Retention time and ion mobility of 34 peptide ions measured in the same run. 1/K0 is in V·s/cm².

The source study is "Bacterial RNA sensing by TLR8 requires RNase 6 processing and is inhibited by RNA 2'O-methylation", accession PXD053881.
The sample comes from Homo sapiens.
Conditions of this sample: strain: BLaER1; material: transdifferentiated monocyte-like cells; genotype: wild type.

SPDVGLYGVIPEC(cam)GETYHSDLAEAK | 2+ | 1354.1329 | 70.1 min | 1.338
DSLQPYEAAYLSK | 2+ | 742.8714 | 58.6 min | 0.995
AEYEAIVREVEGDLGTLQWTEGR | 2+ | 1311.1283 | 92.7 min | 1.334
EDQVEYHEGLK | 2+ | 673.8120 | 14.6 min | 0.956
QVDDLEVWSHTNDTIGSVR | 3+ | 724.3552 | 65.4 min | 0.895
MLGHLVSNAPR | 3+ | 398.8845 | 23.2 min | 0.727
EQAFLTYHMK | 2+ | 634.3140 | 37.9 min | 0.962
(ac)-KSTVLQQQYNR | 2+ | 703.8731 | 17.5 min | 0.969
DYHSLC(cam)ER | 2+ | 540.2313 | 11.0 min | 0.864
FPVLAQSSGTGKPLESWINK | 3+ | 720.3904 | 70.5 min | 0.913
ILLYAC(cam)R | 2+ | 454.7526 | 36.0 min | 0.794
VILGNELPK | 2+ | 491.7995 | 41.7 min | 0.829
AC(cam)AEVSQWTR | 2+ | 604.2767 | 27.4 min | 0.897
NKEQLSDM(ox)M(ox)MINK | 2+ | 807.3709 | 15.4 min | 1.018
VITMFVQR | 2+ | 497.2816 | 46.3 min | 0.832
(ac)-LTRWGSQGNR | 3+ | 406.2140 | 3.0 min | 0.728
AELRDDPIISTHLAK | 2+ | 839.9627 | 37.8 min | 1.074
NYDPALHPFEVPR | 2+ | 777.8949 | 54.8 min | 1.004
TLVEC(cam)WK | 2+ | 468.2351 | 33.7 min | 0.794
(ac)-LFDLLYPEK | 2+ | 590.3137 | 91.4 min | 0.876
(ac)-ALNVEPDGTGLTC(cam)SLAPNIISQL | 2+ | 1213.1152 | 94.3 min | 1.298
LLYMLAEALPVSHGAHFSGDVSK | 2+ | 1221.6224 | 75.2 min | 1.404
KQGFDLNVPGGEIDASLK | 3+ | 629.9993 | 66.9 min | 0.855
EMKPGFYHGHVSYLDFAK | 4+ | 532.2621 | 53.3 min | 0.874
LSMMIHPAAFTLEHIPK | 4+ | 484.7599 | 71.4 min | 0.828
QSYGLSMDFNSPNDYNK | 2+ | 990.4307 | 63.3 min | 1.131
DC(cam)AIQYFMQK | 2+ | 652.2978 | 63.6 min | 0.950
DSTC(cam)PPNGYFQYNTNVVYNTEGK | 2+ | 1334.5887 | 67.4 min | 1.350
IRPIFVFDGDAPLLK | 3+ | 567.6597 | 81.5 min | 0.826
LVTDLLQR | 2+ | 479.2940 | 51.4 min | 0.831
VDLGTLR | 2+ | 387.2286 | 32.1 min | 0.752
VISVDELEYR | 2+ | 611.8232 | 55.4 min | 0.924
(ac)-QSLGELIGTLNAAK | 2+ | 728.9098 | 80.3 min | 1.039
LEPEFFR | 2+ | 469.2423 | 51.0 min | 0.820